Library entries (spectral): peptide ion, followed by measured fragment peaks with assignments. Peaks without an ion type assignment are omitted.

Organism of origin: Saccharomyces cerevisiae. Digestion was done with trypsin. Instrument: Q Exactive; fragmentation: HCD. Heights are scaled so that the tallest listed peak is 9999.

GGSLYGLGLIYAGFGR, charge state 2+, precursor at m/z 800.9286
(120.081 3784)(immonium F)  (136.076 3459)(immonium Y)  (202.083 1583)(b3)  (232.140 804)(y2)  (249.159 1451)(internal LY-CO)
(277.154 1019)(internal LY)  (287.172 1910)(a4)  (297.155 1623)(b4-H2O)  (315.168 1213)(b4)  (436.231 1846)(y4)
(507.263 2549)(y5)  (630.329 993)(b7-H2O)  (670.331 5234)(y6)  (783.422 5205)(y7)  (791.927 1064)(prec-H2O^2+)
(792.408 2099)(prec-NH3^2+)  (896.500 1847)(y8)  (953.521 8778)(y9)  (1066.619 1766)(y10)  (1123.633 9999)(y11)
(1286.701 4397)(y12)
Match confidence: near certain, 99%